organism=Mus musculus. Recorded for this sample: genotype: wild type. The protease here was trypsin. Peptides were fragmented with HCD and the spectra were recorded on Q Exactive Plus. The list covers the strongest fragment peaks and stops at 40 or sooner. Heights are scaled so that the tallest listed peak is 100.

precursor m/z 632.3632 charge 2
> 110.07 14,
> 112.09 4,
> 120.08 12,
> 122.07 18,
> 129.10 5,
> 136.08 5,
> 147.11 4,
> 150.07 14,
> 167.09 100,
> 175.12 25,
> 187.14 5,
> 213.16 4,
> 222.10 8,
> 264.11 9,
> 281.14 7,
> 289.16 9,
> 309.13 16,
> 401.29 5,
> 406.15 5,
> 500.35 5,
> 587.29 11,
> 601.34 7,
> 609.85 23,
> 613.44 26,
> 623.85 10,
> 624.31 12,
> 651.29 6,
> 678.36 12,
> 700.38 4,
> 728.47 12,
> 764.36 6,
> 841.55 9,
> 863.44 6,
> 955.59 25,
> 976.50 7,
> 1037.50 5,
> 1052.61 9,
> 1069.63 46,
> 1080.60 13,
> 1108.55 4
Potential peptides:
* (+57.02)-HNNLDLVIIR	45%
* H(+57.02)NNLDLVIIR	40%
The doubt is over which residue is modified.
Taxon: Mus musculus; Observed mass: 1262.712 Da
Fragment ions (top candidate):
ion	m/z
a1	167.09
y9	1069.63
y5	613.44
y8	955.59
y1	175.12
b2	309.13
imm(H)	110.07
y6	728.47
parent-NH3^2	623.85
y7	841.55
y9-NH3	1052.61
a2	281.14
b5	651.29
b7	863.44
b6	764.36
y4	500.35
y3	401.29
b3-NH3	406.15
imm(R-NH3)	112.09
LV internal	213.16